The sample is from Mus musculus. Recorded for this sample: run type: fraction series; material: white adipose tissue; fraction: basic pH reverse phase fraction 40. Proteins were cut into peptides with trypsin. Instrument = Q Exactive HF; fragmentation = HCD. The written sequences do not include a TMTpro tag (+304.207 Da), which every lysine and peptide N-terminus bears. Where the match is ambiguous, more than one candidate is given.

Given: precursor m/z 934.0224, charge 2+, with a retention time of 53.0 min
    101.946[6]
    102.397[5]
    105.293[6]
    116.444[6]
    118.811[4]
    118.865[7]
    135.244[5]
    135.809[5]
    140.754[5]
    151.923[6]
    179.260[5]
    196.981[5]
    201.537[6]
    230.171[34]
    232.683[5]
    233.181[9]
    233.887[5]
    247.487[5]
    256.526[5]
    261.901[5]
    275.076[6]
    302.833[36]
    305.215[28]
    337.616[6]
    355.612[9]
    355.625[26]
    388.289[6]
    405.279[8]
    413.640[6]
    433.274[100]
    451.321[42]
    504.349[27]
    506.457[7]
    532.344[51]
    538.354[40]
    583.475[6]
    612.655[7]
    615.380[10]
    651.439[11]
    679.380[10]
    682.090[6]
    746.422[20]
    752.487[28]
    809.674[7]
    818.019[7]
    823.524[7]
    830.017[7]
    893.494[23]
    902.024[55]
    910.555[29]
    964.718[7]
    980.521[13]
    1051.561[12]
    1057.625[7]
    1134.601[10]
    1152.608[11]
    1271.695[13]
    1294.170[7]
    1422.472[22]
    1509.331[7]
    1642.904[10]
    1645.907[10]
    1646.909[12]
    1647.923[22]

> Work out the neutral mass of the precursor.
1866.030 Da, which is the difference m/z − 1.00728 multiplied by 2.

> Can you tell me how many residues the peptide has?
It has 11 residues.

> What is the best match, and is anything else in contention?
QVM(+15.99)MFSATLSK 95%

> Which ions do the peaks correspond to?
305.215 whole tag, 405.279 a1, 433.274 b1, 451.321 y1, 504.349 a2, 532.344 b2, 538.354 y2, 615.380 b3-CH4SO, 651.439 y3, 679.380 b3, 746.422 b4-CH4SO, 752.487 y4, 823.524 y5, 893.494 b5-CH4SO, 902.024 parent-CH4SO^2+, 910.555 y6, 980.521 b6-CH4SO, 1051.561 b7-CH4SO, 1057.625 y7, 1152.608 b8-CH4SO, 1271.695 y9-CH4SO

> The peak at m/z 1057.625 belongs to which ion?
It is y7 at m/z 1057.625: the last 7 residues (FSATLSK), charge 1+.